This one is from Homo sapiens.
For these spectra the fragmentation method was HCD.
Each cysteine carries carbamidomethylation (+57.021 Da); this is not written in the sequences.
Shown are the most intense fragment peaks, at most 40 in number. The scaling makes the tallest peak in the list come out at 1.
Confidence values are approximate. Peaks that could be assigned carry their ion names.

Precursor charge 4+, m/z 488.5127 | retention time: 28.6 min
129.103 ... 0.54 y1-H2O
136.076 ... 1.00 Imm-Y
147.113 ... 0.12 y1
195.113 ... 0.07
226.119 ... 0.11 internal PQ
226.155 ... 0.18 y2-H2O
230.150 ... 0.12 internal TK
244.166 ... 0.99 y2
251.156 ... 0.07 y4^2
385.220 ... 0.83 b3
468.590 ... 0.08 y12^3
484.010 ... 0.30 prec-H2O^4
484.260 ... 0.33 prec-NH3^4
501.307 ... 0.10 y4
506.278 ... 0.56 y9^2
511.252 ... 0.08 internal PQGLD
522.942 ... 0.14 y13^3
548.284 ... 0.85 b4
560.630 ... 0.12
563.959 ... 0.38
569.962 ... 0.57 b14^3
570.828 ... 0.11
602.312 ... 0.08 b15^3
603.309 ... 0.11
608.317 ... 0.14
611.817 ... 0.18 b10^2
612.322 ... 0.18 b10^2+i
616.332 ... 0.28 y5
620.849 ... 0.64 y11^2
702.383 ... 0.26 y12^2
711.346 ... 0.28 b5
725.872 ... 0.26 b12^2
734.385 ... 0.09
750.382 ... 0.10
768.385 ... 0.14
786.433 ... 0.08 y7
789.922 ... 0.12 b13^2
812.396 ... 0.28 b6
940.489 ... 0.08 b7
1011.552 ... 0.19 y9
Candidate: RLDYYTKPQGLDKEPK (confidence 0.99)
Modifications: none
Monoisotopic mass: 1950.0211 Da
Organism: Homo sapiens
Neutral mass: 1950.022 Da
Residues the ladder does not order: R1-D3, P8-Q9